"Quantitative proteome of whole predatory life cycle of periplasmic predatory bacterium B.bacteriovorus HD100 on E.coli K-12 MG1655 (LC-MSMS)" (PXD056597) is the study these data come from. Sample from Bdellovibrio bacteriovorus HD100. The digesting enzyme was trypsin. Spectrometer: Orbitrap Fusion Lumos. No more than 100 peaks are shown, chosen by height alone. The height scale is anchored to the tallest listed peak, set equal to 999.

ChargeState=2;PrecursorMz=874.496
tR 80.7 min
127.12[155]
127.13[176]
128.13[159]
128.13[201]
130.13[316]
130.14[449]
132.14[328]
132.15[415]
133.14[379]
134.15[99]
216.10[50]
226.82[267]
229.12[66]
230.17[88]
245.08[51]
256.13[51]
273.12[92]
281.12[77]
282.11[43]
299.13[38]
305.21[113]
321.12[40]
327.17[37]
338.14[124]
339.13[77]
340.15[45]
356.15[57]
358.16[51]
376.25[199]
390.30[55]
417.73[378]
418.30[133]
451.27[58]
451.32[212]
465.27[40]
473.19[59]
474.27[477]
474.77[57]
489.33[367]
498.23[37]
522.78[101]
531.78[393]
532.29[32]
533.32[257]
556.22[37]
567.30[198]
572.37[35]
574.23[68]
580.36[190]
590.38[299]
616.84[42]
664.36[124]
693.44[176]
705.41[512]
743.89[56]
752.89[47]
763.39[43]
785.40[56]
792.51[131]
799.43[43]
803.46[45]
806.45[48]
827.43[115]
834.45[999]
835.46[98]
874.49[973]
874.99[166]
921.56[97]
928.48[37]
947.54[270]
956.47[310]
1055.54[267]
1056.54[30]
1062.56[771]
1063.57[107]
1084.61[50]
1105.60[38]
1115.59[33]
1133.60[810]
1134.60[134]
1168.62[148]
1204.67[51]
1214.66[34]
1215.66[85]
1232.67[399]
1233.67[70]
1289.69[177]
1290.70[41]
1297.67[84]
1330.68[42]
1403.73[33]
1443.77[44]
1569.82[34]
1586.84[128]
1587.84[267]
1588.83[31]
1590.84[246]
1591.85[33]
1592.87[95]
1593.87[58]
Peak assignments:
y1 +K(tmtpro)	451.32
y2 +E	580.36
y3 +I	693.44
y4 +V	792.51
y5 +E	921.56
y6 +Y	1084.61
y7 +M	1215.66
y8 +D	1330.68
b1 +(tmtpro)-L	418.30
b2 +D	533.32
b3 +M	664.36
b4 +Y	827.43
b5 +E	956.47
b6 +V	1055.54
b7 +I	1168.62
b8 +E	1297.67
a1	390.30
a4	799.43
a5	928.48
p 2+	874.49
cleaved tag	305.21
reporter	127.12
reporter	127.13
reporter	128.13
reporter	128.13
reporter	130.13
reporter	130.14
reporter	132.14
reporter	132.15
reporter	133.14
reporter	134.15
p 2+ isotope	874.99
b6 isotope	1056.54
Best hit: (tmtpro)-LDMYEVIEK(tmtpro)
ID confidence: 0.99
Next best: none found
Modified residues: a TMTpro tag on the N-terminus and a TMTpro tag on K9; Calculated monoisotopic mass: 1746.9723 Da; From protein: DUF2796 domain-containing protein (Bd1110, Q6MNX0); Location: 95-103; Species: Bdellovibrio bacteriovorus; Neutral mass: 1746.977 Da